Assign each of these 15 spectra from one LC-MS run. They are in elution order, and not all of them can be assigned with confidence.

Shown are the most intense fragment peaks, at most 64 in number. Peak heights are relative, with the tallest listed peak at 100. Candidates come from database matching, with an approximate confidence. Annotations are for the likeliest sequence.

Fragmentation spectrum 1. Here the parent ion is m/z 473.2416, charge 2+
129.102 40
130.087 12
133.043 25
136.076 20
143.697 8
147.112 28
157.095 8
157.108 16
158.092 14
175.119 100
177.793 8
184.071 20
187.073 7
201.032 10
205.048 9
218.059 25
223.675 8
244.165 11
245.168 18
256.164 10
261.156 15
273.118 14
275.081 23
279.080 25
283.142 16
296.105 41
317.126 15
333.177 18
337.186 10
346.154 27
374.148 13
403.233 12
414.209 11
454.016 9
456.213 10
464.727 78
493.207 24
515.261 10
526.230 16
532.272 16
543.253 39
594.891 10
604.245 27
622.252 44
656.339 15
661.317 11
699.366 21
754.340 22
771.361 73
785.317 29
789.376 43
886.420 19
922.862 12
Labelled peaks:
| m/z | ion |
|---|---|
| 175.119 | y1 +R |
| 403.233 | y3 +LD |
| 532.272 | y4 +E |
| 661.317 | y5 +E |
| 789.376 | y6 +Q |
| 414.209 | b3 +RQE |
| 543.253 | b4 +E |
| 656.339 | b5 +L |
| 771.361 | b6 +D |
| 157.108 | y1-H2O |
| 158.092 | y1-NH3 |
| 273.118 | y2-NH3 |
| 526.230 | b4-NH3 |
| 754.340 | b6-NH3 |
| 515.261 | a4 |
| 464.727 | precursor-NH3++ |
Candidate: RQEELDR, 0.90
Cleavages seen: 6 of 6
Stretches of unproven order: none

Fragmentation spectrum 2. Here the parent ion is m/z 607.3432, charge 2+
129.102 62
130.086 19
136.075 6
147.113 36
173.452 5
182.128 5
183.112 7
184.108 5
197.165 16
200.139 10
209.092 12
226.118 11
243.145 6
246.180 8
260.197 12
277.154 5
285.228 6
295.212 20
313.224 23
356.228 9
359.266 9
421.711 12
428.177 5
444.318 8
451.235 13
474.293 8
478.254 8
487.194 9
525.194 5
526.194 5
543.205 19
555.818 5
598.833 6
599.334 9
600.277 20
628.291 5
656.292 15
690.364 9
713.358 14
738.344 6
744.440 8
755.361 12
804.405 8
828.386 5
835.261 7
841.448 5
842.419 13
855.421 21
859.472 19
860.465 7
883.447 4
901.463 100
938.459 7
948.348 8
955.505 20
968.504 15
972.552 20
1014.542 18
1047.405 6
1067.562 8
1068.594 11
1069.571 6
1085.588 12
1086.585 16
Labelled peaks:
| m/z | ion |
|---|---|
| 147.113 | y1 +K |
| 260.197 | y2 +L |
| 359.266 | y3 +V |
| 474.293 | y4 +D |
| 1085.588 | y9 |
| 855.421 | b7 |
| 129.102 | y1-H2O |
| 130.086 | y1-NH3 |
| 598.833 | precursor-NH3++ |
| 1086.585 | y9 M+1 |
Candidate: KPQQ(deam)KEDVLK, 0.75; else KPQ(deam)QKEDVLK, 0.10

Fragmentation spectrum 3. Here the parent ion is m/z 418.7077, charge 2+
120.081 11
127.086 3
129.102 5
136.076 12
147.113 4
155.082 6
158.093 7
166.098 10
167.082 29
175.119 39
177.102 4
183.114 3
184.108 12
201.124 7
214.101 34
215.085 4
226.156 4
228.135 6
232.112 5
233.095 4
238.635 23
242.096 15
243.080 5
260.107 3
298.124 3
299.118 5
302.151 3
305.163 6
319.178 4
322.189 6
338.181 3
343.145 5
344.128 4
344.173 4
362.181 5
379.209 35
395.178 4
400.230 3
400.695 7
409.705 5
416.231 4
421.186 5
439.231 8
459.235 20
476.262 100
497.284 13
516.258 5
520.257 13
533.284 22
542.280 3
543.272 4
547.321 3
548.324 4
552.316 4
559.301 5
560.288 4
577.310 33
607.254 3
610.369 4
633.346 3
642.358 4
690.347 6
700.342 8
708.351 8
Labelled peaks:
| m/z | ion |
|---|---|
| 175.119 | y1 +R |
| 322.189 | y2 +F |
| 379.209 | y3 +G |
| 476.262 | y4 +P |
| 238.635 | y4++ |
| 577.310 | y5 +T |
| 708.351 | y6 +M |
| 260.107 | b2 +QM |
| 158.093 | y1-NH3 |
| 305.163 | y2-NH3 |
| 362.181 | y3-NH3 |
| 459.235 | y4-NH3 |
| 559.301 | y5-H2O |
| 560.288 | y5-NH3 |
| 690.347 | y6-H2O |
| 242.096 | b2-H2O |
| 243.080 | b2-NH3 |
| 343.145 | b3-H2O |
| 344.128 | b3-NH3 |
| 232.112 | a2 |
| 409.705 | precursor-H2O++ |
| 127.086 | internal-PG-CO |
| 155.082 | internal-PG |
| 215.085 | internal-MT-H2O |
| 233.095 | internal-MT |
| 302.151 | internal-PGF |
| 120.081 | imm F |
Candidate: QMTPGFR, 0.99
Cleavages seen: 6 of 6
Stretches of unproven order: none

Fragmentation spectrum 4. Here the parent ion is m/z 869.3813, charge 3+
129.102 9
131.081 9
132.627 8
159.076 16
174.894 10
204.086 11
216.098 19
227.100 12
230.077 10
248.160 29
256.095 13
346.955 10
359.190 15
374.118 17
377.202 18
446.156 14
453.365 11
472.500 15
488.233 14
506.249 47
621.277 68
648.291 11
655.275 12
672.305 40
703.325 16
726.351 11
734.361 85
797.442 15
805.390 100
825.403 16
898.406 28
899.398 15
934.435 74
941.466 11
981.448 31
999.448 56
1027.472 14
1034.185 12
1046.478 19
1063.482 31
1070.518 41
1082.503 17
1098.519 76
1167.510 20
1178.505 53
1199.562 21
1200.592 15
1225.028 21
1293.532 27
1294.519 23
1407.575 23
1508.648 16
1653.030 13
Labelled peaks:
| m/z | ion |
|---|---|
| 248.160 | y2 +TK |
| 377.202 | y3 +E |
| 506.249 | y4 +E |
| 621.277 | y5 +D |
| 734.361 | y6 +L |
| 805.390 | y7 +A |
| 934.435 | y8 +E |
| 1063.482 | y9 +E |
| 1178.505 | y10 +D |
| 1293.532 | y11 +D |
| 1407.575 | y12 +N |
| 159.076 | b2 +AS |
| 672.305 | b7 |
| 898.406 | b9 +PE |
| 999.448 | b10 +T |
| 1098.519 | b11 +V |
| 1199.562 | b12 +T |
| 129.102 | y1-H2O |
| 359.190 | y3-H2O |
| 488.233 | y4-H2O |
| 256.095 | b3-H2O |
| 655.275 | b7-NH3 |
| 981.448 | b10-H2O |
| 131.081 | a2 |
| 1070.518 | a11 |
| 216.098 | internal-TN |
| 230.077 | internal-ND |
| 374.118 | internal-DEE |
Candidate: ASN(deam)GNARPETVTNDDEEALDEETK, 0.65; else ASNGN(deam)ARPETVTNDDEEALDEETK, 0.25

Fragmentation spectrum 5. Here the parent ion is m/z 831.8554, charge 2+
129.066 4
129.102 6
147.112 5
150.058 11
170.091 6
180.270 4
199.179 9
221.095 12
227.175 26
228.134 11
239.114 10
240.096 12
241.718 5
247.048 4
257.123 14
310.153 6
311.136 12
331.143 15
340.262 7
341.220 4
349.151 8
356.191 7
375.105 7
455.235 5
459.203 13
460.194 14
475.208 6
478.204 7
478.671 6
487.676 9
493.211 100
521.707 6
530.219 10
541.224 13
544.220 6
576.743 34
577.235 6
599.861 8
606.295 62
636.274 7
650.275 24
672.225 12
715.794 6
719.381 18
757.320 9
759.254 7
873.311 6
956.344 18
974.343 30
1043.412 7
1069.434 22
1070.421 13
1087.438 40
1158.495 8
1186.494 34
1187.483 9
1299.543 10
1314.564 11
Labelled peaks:
| m/z | ion |
|---|---|
| 150.058 | y1 +M |
| 221.095 | y2 +A |
| 349.151 | y3 +Q |
| 672.225 | b5 |
| 759.254 | b6 +S |
| 873.311 | b7 +N |
| 974.343 | b8 +T |
| 487.676 | b8++ |
| 1087.438 | b9 +L |
| 544.220 | b9++ |
| 1186.494 | b10 +V |
| 1314.564 | b11 +Q |
| 757.320 | b13++ +QA |
| 331.143 | y3-H2O |
| 459.203 | y4-H2O |
| 460.194 | y4-NH3 |
| 956.344 | b8-H2O |
| 478.671 | b8-H2O++ |
| 1069.434 | b9-H2O |
| 1070.421 | b9-NH3 |
| 1158.495 | a10 |
| 341.220 | internal-LVQ |
| 356.191 | internal-VQQ |
Candidate: NMC(cam)EHSNTLVQQAM, 0.99
Cleavages seen: 9 of 13
Stretches of unproven order: N1-H5

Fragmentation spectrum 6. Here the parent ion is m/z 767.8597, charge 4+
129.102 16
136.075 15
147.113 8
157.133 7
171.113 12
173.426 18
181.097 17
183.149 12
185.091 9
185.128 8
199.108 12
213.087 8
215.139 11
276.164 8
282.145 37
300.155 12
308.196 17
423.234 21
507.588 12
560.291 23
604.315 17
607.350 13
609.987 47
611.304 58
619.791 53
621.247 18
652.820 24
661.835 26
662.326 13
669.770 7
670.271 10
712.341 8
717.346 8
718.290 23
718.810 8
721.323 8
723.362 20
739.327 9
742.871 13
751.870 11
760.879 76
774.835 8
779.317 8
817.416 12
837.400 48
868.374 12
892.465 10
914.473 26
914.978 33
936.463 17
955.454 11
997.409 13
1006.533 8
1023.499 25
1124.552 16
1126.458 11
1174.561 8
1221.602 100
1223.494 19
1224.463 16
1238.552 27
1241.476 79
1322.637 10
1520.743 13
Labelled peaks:
| m/z | ion |
|---|---|
| 276.164 | y2 +TR |
| 423.234 | y3 +F |
| 560.291 | y4 +H |
| 723.362 | y5 +Y |
| 837.400 | y6 +N |
| 936.463 | y7 +V |
| 1023.499 | y8 +S |
| 1124.552 | y9 +T |
| 1221.602 | y10 +P |
| 611.304 | y10++ |
| 1322.637 | y11 +T |
| 661.835 | y11++ |
| 712.341 | y12++ +T |
| 1520.743 | y13 +P |
| 760.879 | y13++ |
| 507.588 | y13+++ |
| 817.416 | y14++ +L |
| 914.473 | y16++ +PP |
| 609.987 | y16+++ |
| 739.327 | b7 |
| 868.374 | b8 +E |
| 997.409 | b9 +E |
| 1126.458 | b10 +E |
| 1241.476 | b11 +D |
| 621.247 | b11++ |
| 669.770 | b12++ +P |
| 718.290 | b13++ +P |
| 774.835 | b14++ +L |
| 652.820 | y11-H2O++ |
| 751.870 | y13-H2O++ |
| 721.323 | b7-H2O |
| 1224.463 | b11-NH3 |
| 171.113 | internal-PT-CO |
| 181.097 | internal-PT-H2O |
| 185.091 | internal-DP-CO |
| 199.108 | internal-PT |
| 213.087 | internal-DP |
| 282.145 | internal-PTT-H2O |
| 300.155 | internal-PTT |
| 308.196 | internal-PPL |
| 136.075 | imm Y |
| 670.271 | b12++ M+1 |
| 914.978 | y16++ M+1 |
Candidate: GPD(-h2o)ETKEEEEDPPLPTTPTSVNYHFTR, 0.60; else GPDE(-h2o)TKEEEEDPPLPTTPTSVNYHFTR, 0.10; else GPDETKE(-h2o)EEEDPPLPTTPTSVNYHFTR, 0.10; else GPDET(-h2o)KEEEEDPPLPTTPTSVNYHFTR, 0.05

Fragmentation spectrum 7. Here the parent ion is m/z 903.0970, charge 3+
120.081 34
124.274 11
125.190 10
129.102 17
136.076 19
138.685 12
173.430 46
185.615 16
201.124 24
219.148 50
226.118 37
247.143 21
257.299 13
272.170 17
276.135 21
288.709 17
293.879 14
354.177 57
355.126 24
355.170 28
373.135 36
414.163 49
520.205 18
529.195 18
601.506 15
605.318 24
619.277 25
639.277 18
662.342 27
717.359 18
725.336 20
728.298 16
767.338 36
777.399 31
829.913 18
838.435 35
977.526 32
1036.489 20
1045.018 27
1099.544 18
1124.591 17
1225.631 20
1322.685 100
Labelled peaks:
| m/z | ion |
|---|---|
| 355.170 | y3 +HQA |
| 605.318 | y5 +HL |
| 777.399 | y7 +TA |
| 977.526 | y9 +SL |
| 1124.591 | y10 +F |
| 1225.631 | y11 +T |
| 1322.685 | y12 +P |
| 838.435 | y15++ +PQQ |
| 1045.018 | y19++ |
| 247.143 | b2 +VF |
| 619.277 | b5 +QED |
| 226.118 | y4-NH3++ |
| 717.359 | y13-NH3++ |
| 829.913 | y15-NH3++ |
| 1036.489 | y19-NH3++ |
| 219.148 | a2 |
| 201.124 | internal-SL |
| 276.135 | internal-FQ |
| 354.177 | internal-PQQ |
| 355.126 | internal-QED-H2O |
| 373.135 | internal-QED |
| 414.163 | internal-DPNS |
| 520.205 | internal-FQED |
| 639.277 | internal-PNSDPQ |
| 120.081 | imm F |
Candidate: VFQEDPNSDPQQPTFSLTAHLHQA, 0.90
Cleavages seen: 10 of 23
Stretches of unproven order: V1-F2, Q3-D5, P6-D9, P10-Q12, S16-L17, T18-A19, H20-L21, H22-A24

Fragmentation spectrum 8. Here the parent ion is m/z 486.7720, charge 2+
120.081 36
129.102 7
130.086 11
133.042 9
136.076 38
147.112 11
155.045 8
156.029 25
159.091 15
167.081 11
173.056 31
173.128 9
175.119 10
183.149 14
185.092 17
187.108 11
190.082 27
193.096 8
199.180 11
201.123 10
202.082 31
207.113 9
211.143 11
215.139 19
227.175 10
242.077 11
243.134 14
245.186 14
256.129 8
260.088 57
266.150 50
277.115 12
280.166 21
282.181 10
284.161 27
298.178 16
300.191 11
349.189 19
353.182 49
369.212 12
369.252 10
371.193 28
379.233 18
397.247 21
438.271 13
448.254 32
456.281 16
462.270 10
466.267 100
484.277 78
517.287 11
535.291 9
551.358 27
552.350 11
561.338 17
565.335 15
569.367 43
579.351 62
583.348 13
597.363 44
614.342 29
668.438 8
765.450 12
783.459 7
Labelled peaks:
| m/z | ion |
|---|---|
| 190.082 | y2 +NG |
| 277.115 | y3 +S |
| 211.143 | b2 +LP |
| 298.178 | b3 +S |
| 397.247 | b4 +V |
| 484.277 | b5 +S |
| 597.363 | b6 +I |
| 783.459 | b8 +VS |
| 173.056 | y2-NH3 |
| 260.088 | y3-NH3 |
| 280.166 | b3-H2O |
| 379.233 | b4-H2O |
| 466.267 | b5-H2O |
| 579.351 | b6-H2O |
| 765.450 | b8-H2O |
| 183.149 | a2 |
| 369.252 | a4 |
| 456.281 | a5 |
| 569.367 | a6 |
| 266.150 | internal-PSV-H2O |
| 282.181 | internal-VSI-H2O |
| 284.161 | internal-PSV |
| 300.191 | internal-VSI |
| 371.193 | internal-PSVS |
| 583.348 | internal-PSVSIV |
Candidate: LPSVSIVSNG, 0.99
Cleavages seen: 7 of 9
Stretches of unproven order: L1-P2, N9-G10

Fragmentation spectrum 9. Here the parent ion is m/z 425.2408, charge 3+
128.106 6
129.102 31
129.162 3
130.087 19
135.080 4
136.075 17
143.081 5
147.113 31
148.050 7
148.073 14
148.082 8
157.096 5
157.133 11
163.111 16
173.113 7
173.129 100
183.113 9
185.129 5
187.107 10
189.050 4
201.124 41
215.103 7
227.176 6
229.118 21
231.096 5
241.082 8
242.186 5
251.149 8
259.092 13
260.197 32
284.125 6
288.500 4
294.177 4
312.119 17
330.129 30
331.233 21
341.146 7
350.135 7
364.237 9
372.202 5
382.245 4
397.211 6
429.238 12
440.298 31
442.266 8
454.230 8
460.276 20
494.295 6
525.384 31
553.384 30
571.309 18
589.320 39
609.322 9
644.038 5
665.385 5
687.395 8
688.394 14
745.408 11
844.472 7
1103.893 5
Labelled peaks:
| m/z | ion |
|---|---|
| 147.113 | y1 +K |
| 260.197 | y2 +I |
| 331.233 | y3 +A |
| 460.276 | y4 +E |
| 589.320 | y5 +E |
| 688.394 | y6 +V |
| 745.408 | y7 +G |
| 844.472 | y8 +V |
| 201.124 | b2 +SI |
| 429.238 | b4 +LD |
| 129.102 | y1-H2O |
| 130.087 | y1-NH3 |
| 242.186 | y2-H2O |
| 442.266 | y4-H2O |
| 571.309 | y5-H2O |
| 183.113 | b2-H2O |
| 173.129 | a2 |
| 157.096 | internal-VG |
| 157.133 | internal-AI-CO |
| 185.129 | internal-AI |
| 187.107 | internal-DV-CO |
| 215.103 | internal-DV |
| 227.176 | internal-IL |
| 229.118 | internal-LD |
| 231.096 | internal-EE-CO |
| 241.082 | internal-EE-H2O |
| 259.092 | internal-EE |
| 312.119 | internal-EEA-H2O |
| 330.129 | internal-EEA |
Candidate: SILDVGVEEAIK at M+1, 0.99
Cleavages seen: 9 of 11
Stretches of unproven order: S1-I2, L3-D4

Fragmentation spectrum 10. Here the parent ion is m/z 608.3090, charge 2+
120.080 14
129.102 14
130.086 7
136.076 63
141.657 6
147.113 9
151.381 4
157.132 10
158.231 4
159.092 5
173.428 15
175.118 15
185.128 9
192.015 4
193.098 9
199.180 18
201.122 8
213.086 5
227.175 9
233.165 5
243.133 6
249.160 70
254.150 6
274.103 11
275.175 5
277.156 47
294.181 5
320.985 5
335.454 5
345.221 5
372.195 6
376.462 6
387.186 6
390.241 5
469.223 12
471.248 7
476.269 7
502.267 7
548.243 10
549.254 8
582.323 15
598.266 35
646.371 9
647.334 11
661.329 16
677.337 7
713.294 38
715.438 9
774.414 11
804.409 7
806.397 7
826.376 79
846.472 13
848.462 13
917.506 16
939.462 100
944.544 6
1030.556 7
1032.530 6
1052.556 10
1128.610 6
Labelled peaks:
| m/z | ion |
|---|---|
| 175.118 | y1 +R |
| 469.223 | y3 +YM |
| 598.266 | y4 +E |
| 713.294 | y5 +D |
| 826.376 | y6 +L |
| 939.462 | y7 +I |
| 1052.556 | y8 +L |
| 277.156 | b2 +YL |
| 390.241 | b3 +I |
| 249.160 | a2 |
| 199.180 | internal-LI-CO |
| 227.175 | internal-LI |
| 471.248 | internal-ILDE |
| 136.076 | imm Y |
Candidate: YLILDEYMR, 0.99
Cleavages seen: 7 of 8
Stretches of unproven order: Y7-M8

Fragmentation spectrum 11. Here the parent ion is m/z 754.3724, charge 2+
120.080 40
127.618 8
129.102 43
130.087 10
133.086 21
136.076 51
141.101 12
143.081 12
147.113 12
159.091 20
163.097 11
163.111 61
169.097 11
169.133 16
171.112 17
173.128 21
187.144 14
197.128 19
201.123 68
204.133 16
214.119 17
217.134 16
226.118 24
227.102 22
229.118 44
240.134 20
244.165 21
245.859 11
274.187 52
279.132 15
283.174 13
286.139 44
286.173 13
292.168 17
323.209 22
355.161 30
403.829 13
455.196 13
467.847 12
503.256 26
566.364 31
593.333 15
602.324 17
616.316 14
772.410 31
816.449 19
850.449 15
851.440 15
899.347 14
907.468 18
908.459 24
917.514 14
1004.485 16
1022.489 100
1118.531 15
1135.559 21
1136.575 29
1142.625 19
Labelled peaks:
| m/z | ion |
|---|---|
| 274.187 | y2 +VR |
| 503.256 | y4 +ND |
| 602.324 | y5 +V |
| 907.468 | y8 +GTF |
| 1022.489 | y9 +N(deam) |
| 229.118 | b2 +DL |
| 286.139 | b3 +G |
| 1004.485 | y9-H2O |
| 355.161 | b4-H2O |
| 201.123 | a2 |
| 120.080 | imm F |
Candidate: DLGSLN(deam)GTFVNDVR, 0.90
Cleavages seen: 7 of 13
Stretches of unproven order: D1-L2, S4-L5, G7-F9, N11-D12, V13-R14

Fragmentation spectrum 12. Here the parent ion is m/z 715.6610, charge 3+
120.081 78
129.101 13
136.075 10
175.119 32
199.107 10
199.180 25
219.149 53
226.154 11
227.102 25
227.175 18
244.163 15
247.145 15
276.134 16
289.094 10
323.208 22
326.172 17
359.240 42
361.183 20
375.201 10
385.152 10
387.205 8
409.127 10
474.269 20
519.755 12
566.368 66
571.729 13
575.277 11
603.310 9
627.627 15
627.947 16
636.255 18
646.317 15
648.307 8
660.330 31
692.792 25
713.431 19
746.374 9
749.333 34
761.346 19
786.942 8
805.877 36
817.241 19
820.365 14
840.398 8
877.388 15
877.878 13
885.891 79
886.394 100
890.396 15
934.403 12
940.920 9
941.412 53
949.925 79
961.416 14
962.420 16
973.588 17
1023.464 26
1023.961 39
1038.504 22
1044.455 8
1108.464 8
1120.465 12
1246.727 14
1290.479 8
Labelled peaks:
| m/z | ion |
|---|---|
| 175.119 | y1 +R |
| 359.240 | y3 +AL |
| 474.269 | y4 +D |
| 603.310 | y5 +E |
| 660.330 | y6 +G |
| 820.365 | y7 +C(cam) |
| 934.403 | y8 +N |
| 571.729 | y10++ +GE(na) |
| 636.255 | y11++ +E |
| 692.792 | y12++ +I |
| 749.333 | y13++ +L |
| 805.877 | y14++ +L |
| 885.891 | y15++ +C(cam) |
| 949.925 | y16++ +Q |
| 1023.464 | y17++ +F |
| 247.145 | b2 +VF |
| 375.201 | b3 +Q |
| 877.388 | y15-NH3++ |
| 940.920 | y16-H2O++ |
| 941.412 | y16-NH3++ |
| 219.149 | a2 |
| 199.180 | internal-LL-CO |
| 227.175 | internal-LL |
| 276.134 | internal-FQ |
| 289.094 | internal-QC(cam) |
| 387.205 | internal-C(cam)LL |
| 120.081 | imm F |
| 886.394 | y15++ M+1 |
| 1023.961 | y17++ M+1 |
Candidate: VFQC(cam)LLIEGENC(cam)GEDALR + a sodium ion in place of a proton (+21.982 Da) (site open), 0.90

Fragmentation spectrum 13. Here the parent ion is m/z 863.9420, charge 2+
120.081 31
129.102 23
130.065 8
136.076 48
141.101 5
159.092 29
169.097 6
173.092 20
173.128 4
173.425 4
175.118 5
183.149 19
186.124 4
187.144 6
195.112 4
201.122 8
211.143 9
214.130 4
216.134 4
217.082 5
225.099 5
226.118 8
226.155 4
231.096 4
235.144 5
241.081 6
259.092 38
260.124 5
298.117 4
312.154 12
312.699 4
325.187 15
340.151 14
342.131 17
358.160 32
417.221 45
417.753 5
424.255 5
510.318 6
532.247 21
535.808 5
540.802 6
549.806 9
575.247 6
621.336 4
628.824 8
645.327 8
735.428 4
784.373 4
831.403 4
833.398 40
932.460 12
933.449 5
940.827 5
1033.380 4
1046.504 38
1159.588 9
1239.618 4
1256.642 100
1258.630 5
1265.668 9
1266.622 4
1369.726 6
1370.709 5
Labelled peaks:
| m/z | ion |
|---|---|
| 175.118 | y1 +R |
| 417.221 | y4 +GGQ |
| 532.247 | y5 +N(deam) |
| 645.327 | y6 +L |
| 833.398 | y8 +GM |
| 932.460 | y9 +V |
| 1046.504 | y10 +N |
| 1159.588 | y11 +I |
| 1256.642 | y12 +P |
| 628.824 | y12++ |
| 1369.726 | y13 +L |
| 259.092 | b2 +EE |
| 358.160 | b3 +V |
| 1239.618 | y12-NH3 |
| 241.081 | b2-H2O |
| 340.151 | b3-H2O |
| 231.096 | a2 |
| 183.149 | internal-LP-CO |
| 211.143 | internal-LP |
| 325.187 | internal-PIN |
| 424.255 | internal-PINV |
Candidate: EEVLPINVGMLN(deam)GGQR, 0.99
Cleavages seen: 11 of 15
Stretches of unproven order: G9-M10, G13-Q15

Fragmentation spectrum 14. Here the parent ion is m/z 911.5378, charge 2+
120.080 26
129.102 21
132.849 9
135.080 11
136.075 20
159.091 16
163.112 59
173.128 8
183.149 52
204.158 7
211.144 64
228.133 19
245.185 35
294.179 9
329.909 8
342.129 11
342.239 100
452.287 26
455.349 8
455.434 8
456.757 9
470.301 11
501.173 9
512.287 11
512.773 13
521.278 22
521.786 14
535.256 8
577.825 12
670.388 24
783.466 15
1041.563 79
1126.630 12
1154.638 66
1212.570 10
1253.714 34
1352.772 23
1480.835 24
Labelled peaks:
| m/z | ion |
|---|---|
| 245.185 | y2 +LL |
| 342.239 | y3 +P |
| 470.301 | y4 +Q |
| 670.388 | b7 |
| 783.466 | b8 +L |
| 456.757 | b9++ +E |
| 1041.563 | b10 +E |
| 521.278 | b10++ |
| 1154.638 | b11 +L |
| 577.825 | b11++ |
| 1253.714 | b12 +V |
| 1352.772 | b13 +V |
| 1480.835 | b14 +Q |
| 452.287 | y4-H2O |
| 512.287 | b10-H2O++ |
| 512.773 | b10-NH3++ |
| 183.149 | internal-PL-CO |
| 211.144 | internal-PL |
| 228.133 | internal-NI |
Candidate: KGGISNILEELVVQPLL, 0.99
Cleavages seen: 9 of 16
Stretches of unproven order: K1-I7

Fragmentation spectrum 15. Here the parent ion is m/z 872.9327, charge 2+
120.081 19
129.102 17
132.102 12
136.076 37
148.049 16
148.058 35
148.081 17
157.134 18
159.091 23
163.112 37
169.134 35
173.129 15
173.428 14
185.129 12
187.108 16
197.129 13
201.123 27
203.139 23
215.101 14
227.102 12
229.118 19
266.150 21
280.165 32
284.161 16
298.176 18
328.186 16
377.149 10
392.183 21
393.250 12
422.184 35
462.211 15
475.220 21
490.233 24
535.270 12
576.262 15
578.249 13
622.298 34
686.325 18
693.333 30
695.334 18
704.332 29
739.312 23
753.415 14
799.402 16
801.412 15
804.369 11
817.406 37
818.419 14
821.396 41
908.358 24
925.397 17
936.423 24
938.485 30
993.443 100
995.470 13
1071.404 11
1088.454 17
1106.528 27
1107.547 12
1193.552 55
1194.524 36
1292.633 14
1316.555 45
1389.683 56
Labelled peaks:
| m/z | ion |
|---|---|
| 132.102 | y1 +I |
| 203.139 | y2 +A |
| 462.211 | b3 +WFQ |
| 576.262 | b4 +N |
| 739.312 | b5 +Y |
| 925.397 | b7 +GE |
| 1088.454 | b8 +Y |
| 1316.555 | b10 +LD |
| 185.129 | y2-H2O |
| 908.358 | b7-NH3 |
| 1071.404 | b8-NH3 |
| 120.081 | imm F |
| 136.076 | imm Y |
| 159.091 | imm W |
Candidate: WFQNYGEYLDILAI, 0.99
Cleavages seen: 8 of 13
Stretches of unproven order: W1-Q3, G6-E7, L9-D10

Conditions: The specimen is from Homo sapiens. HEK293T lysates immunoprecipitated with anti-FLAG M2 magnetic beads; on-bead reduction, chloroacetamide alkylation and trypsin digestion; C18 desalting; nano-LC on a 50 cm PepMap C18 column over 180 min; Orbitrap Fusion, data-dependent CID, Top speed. The sample: strain: HEK293T; material: cells; genotype: 3x-FLAG-viperin overexpression; treatment: anti-FLAG pull-down; extract: anti-FLAG immunoprecipitation. Digest: trypsin. MS/MS on Orbitrap Fusion, fragmentation by HCD.